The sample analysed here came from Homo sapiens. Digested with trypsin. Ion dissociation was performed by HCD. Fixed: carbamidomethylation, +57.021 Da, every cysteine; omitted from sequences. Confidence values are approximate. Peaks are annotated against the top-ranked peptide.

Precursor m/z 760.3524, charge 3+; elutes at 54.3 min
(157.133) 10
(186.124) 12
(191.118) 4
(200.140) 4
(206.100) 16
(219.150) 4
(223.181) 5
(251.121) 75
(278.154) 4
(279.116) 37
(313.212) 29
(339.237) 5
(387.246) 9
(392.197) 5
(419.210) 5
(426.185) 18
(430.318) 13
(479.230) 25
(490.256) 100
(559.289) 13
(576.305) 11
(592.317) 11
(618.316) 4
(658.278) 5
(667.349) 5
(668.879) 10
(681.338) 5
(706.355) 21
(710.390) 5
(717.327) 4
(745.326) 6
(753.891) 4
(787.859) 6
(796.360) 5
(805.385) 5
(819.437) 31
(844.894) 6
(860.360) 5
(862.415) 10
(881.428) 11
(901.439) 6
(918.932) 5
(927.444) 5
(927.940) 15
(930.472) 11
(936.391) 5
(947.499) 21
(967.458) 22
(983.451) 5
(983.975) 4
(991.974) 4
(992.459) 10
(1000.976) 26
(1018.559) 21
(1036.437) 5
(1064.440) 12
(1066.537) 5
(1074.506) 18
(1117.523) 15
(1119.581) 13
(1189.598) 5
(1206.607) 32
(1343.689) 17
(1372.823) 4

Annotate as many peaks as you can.
251.121 [a2], 278.154 [y2], 279.116 [b2], 392.197 [y3], 426.185 [b3], 479.230 [y4], 592.317 [y5], 658.278 [b11-NH3^2+], 706.355 [y6], 819.437 [y7], 918.932 [y16-NH3^2+], 927.444 [y16^2+], 930.472 [y8-NH3], 936.391 [b7], 947.499 [y8], 991.974 [y17-H2O^2+], 992.459 [b17-H2O^2+], 1000.976 [y17^2+], 1074.506 [y18^2+], 1119.581 [y10], 1189.598 [y11-NH3], 1206.607 [y11], 1343.689 [y12]

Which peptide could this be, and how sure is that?
- MFFMNHQHSTAQLNLSNMK	0.99

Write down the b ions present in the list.
b2, b3 and b7.